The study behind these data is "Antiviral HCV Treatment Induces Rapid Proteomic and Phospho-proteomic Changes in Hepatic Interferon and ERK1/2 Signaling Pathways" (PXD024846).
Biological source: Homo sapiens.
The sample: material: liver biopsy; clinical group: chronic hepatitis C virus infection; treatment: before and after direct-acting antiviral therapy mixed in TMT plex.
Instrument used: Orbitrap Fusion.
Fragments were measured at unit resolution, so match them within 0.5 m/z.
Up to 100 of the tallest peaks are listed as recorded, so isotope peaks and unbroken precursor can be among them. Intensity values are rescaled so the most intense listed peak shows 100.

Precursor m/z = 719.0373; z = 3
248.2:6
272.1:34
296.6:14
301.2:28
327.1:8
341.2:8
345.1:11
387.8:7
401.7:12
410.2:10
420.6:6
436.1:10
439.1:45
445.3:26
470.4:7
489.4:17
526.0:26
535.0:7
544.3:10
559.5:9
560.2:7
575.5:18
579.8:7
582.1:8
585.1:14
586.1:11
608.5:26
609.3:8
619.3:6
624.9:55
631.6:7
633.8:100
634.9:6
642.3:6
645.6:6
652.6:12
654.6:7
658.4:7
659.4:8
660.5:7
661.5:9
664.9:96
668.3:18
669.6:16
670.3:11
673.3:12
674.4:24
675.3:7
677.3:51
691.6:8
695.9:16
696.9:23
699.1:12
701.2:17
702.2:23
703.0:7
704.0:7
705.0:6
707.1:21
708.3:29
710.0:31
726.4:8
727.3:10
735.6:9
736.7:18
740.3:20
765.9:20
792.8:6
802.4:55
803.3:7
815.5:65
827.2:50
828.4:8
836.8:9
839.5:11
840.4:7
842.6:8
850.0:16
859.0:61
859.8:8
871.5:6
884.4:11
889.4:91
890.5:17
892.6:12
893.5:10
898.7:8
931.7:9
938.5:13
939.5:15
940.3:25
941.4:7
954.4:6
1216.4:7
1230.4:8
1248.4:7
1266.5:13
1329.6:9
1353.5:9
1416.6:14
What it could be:
1. (tmt)-APPPPISPTQLSDVSS(ph)PR, probability 0.90
2. (tmt)-APPPPISPTQLSDVS(ph)SPR, probability 0.10
Chemical formula: C89[13C]4H153N23[15N]O32P
Error: -1.1 ppm
Explained intensity: 57%
Backbone bonds with an ion: 12 of 17
Species: Homo sapiens
Order not shown by the fragments: P2-I6, P17-R18
Peaks accounted for, assuming the first: 272.1 [y2]; 439.1 [y3]; 526.0 [y4]; 740.3 [y6]; 827.2 [y7]; 940.3 [y8]; 585.1 [y10²⁺]; 1266.5 [y11]; 633.8 [y11²⁺]; 1353.5 [y12]; 677.3 [y12²⁺]; 301.2 [b1]; 802.4 [b6]; 889.4 [b7]; 544.3 [b9²⁺]; 608.5 [b10²⁺]; 664.9 [b11²⁺]; 708.3 [b12²⁺]; 765.9 [b13²⁺]; 815.5 [b14²⁺]; 859.0 [b15²⁺]; 642.3 [y6-H3PO4]; 624.9 [y11-H2O²⁺]; 668.3 [y12-H2O²⁺]; 871.5 [b7-H2O]; 850.0 [b15-H2O²⁺]; 803.3 [b6 isotope]; 890.5 [b7 isotope]; 941.4 [y8 isotope]